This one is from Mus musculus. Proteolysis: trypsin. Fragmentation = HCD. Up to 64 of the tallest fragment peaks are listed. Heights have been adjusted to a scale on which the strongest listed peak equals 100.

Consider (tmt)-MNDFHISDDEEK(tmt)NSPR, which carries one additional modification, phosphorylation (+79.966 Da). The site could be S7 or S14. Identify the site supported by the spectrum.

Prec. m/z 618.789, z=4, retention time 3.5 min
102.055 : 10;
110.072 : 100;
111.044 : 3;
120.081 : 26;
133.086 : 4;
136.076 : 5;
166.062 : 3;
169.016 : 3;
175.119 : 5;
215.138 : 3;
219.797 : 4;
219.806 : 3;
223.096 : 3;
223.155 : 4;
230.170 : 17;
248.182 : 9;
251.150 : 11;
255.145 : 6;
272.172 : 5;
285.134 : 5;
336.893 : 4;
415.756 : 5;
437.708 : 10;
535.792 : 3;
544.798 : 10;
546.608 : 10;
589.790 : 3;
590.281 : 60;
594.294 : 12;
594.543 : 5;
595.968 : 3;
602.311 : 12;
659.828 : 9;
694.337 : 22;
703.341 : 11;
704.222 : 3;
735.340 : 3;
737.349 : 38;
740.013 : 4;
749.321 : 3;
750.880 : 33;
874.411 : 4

Answer: S7 ((tmt)-MNDFHIS(ph)DDEEK(tmt)NSPR). ion(s): y7²⁺ at 544.798, y8²⁺ at 602.311 and y9²⁺ at 659.828 | fits: S7 | does not fit: S14.

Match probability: 98%
Peaks accounted for: 102.055 immonium E, 110.072 immonium H, 120.081 immonium F, 175.119 y1, 223.155 int. HI-CO, 230.170 cleaved tag, 251.150 int. HI, 255.145 y2-NH3, 272.172 y2, 285.134 int. FH, 415.756 y5²⁺, 437.708 b5²⁺, 535.792 y7-H2O²⁺, 544.798 y7²⁺, 590.281 b3, 594.294 precursor-H3PO4⁴⁺, 594.543 precursor-H3PO4⁴⁺+i, 602.311 y8²⁺, 659.828 y9²⁺, 694.337 y10-H3PO4²⁺, 737.349 b4, 750.880 y11-H3PO4²⁺, 874.411 b5